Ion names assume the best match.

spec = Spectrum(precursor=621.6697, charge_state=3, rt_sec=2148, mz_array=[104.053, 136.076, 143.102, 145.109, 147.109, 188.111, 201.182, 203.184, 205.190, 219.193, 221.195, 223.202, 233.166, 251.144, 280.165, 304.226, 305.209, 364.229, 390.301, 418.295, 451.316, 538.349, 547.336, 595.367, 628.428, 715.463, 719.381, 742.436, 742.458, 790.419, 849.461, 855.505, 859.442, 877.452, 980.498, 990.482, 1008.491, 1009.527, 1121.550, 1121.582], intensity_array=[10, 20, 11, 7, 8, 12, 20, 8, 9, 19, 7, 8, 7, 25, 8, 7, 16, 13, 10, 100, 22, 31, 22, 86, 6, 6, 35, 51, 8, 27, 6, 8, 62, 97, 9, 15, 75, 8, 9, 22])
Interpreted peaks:
mz,ion
418.295,b1
877.452,b6
595.367,y3
1008.491,b7
859.442,b6-H2O
742.436,y4
719.381,b4
538.349,y2
790.419,b5
1121.582,b8
451.316,y1
547.336,b2
305.209,cleaved tag
990.482,b7-H2O
390.301,a1
104.053,Imm-M
980.498,a7
849.461,a6
Matches: {"(itraq8)-LEGDASMLFGSK(itraq8)": 0.99}
Elemental formula: C68[13C]14H135N19[15N]2O25S | Mass error: -10.5 ppm | Intensity explained: 75% | Bonds covered: 10 of 11

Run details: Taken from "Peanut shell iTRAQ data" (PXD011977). The analysed material came from Arachis hypogaea. Sample details: run type: fraction series; material: shell; extract: high-pH reversed-phase peptide fraction; itraq channels: mixed treatment conditions. Digestion enzyme: trypsin. The instrument used was TripleTOF 5600.